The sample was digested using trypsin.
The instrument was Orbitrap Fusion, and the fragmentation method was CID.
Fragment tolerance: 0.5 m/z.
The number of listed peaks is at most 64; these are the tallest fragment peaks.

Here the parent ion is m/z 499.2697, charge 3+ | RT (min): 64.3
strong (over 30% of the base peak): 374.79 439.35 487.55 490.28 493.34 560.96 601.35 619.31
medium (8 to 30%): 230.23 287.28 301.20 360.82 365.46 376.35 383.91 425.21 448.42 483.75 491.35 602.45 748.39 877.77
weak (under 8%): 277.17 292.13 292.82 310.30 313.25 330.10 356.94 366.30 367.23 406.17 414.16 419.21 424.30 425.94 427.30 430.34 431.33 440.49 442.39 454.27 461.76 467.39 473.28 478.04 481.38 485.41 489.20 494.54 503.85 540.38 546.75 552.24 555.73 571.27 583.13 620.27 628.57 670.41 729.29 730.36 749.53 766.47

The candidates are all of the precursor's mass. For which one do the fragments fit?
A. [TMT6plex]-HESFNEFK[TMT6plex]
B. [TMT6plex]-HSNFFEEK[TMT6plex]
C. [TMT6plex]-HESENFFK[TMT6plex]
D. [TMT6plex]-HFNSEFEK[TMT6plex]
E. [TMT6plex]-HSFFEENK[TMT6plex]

E = [TMT6plex]-HSFFEENK[TMT6plex]. A count of matched b and y ions gives 10 for A, 5 for B, 9 for C, 5 for D and 15 for E.

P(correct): 0.99
Peak assignments: 301.20 = b3^2 | 367.23 = b1 | 374.79 = y4^2 or b4^2 | 376.35 = y1 | 439.35 = b5^2 | 448.42 = y5^2 | 454.27 = b2 | 473.28 = y2-17 | 490.28 = y2 | 491.35 = y2 13C | 493.34 = prec-18^3 | 503.85 = b6^2 | 560.96 = b7^2 | 601.35 = b3 | 602.45 = b3 13C | 619.31 = y3 | 620.27 = y3 13C | 748.39 = y4 or b4